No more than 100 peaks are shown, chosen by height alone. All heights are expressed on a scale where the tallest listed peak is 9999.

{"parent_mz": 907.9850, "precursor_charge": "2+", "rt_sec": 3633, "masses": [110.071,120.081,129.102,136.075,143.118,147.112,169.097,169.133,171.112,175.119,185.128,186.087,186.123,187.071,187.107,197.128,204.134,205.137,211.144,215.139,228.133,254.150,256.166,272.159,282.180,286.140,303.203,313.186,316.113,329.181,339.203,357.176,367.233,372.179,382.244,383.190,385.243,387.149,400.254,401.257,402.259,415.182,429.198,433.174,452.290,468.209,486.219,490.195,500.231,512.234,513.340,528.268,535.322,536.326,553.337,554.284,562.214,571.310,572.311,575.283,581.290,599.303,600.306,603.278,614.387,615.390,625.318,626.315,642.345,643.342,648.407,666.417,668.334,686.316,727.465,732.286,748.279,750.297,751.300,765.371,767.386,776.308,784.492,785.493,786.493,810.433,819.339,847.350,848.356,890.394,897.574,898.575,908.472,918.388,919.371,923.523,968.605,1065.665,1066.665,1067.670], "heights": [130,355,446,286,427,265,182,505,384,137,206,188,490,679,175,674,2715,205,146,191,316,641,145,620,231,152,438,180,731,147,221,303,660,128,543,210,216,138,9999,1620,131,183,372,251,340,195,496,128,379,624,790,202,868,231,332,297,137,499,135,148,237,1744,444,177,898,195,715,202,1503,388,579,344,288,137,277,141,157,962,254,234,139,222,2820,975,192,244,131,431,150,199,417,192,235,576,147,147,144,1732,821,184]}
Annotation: 147.11: y1 +K | 204.13: y2 +G | 303.20: y3 +V | 400.25: y4 +P | 513.34: y5 +I | 614.39: y6 +T | 727.47: y7 +I | 784.49: y8 +G | 897.57: y9 +L | 968.61: y10 +A | 1065.67: y11 +P | 171.11: b2 +AV | 228.13: b3 +G | 357.18: b4 +E | 486.22: b5 +E | 599.30: b6 +L | 750.30: b7 +C(triox) | 847.35: b8 +P | 918.39: b9 +A | 129.10: y1-H2O | 186.12: y2-H2O | 187.11: y2-NH3 | 382.24: y4-H2O | 468.21: b5-H2O | 581.29: b6-H2O | 732.29: b7-H2O | 143.12: a2 | 329.18: a4 | 571.31: a6 | 890.39: a9 | 169.10: int. PA | 169.13: int. PV-CO | 185.13: int. AL | 187.07: int. GE | 197.13: int. PV | 211.14: int. IP | 215.14: int. IT | 254.15: int. PVG | 272.16: int. GIT | 282.18: int. PAL | 286.14: int. VGE | 316.11: int. GEE | 339.20: int. PALG | 367.23: int. IPVG | 372.18: int. EEL | 385.24: int. LGIT | 415.18: int. VGEE | 429.20: int. GEEL | 433.17: int. LC(triox)PA | 553.34: int. PALGIT | 205.14: y2 iso1 | 401.26: y4 iso1 | 402.26: y4 iso2 | 572.31: a6 iso1 | 600.31: b6 iso1 | 615.39: y6 iso1 | 751.30: b7 iso1 | 785.49: y8 iso1 | 786.49: y8 iso2 | 848.36: b8 iso1 | 898.58: y9 iso1 | 1066.67: y11 iso1 | 1067.67: y11 iso2
Shortlist: {"AVGEELC(triox)PALGITIPVGK": 0.60, "AVGEELC(triox)PALGLTIPVGK": 0.30}

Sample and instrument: For digestion, trypsin was used. The fragmentation method was HCD, and the measurements were made on Q Exactive.